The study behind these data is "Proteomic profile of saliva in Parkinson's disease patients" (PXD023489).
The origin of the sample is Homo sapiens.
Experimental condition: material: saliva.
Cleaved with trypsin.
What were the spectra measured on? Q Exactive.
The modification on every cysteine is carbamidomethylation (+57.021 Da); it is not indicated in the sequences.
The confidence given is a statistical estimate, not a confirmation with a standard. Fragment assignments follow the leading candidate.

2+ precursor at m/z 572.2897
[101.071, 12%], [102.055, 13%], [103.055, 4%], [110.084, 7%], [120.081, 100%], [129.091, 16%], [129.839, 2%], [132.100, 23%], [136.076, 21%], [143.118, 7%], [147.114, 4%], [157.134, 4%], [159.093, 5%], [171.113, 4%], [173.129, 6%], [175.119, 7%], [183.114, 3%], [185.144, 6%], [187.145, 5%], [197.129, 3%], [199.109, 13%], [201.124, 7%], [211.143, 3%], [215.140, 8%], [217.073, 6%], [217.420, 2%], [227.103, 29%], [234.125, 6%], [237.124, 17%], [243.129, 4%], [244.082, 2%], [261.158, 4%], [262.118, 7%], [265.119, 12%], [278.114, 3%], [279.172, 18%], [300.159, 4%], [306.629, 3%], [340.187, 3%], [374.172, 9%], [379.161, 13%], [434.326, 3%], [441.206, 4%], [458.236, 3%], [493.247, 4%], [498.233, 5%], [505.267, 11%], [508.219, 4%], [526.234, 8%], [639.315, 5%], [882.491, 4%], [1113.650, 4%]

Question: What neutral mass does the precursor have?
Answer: That works out to 1142.565 Da: (m/z − 1.00728) × 2.

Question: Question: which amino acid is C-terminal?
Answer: Leucine or isoleucine, written L/I.

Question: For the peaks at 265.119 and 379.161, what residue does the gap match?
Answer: The match is asparagine (N): gap 114.042, residue mass 114.043.

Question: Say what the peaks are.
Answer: 132.100 = y1, 279.172 = y2, 505.267 = y4, 265.119 = b2, 379.161 = b3, 526.234 = b4, 639.315 = b5, 261.158 = y2-H2O, 508.219 = b4-H2O, 237.124 = a2, 498.233 = a4, 199.109 = internal PE-CO, 211.143 = internal LP, 227.103 = internal PE, 234.125 = internal NF-CO, 262.118 = internal NF, 278.114 = internal YN, 340.187 = internal LPE, 374.172 = internal PEF, 102.055 = Imm-E, 120.081 = Imm-F, 136.076 = Imm-Y

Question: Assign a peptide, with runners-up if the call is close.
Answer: TYNFLPEFL (99%)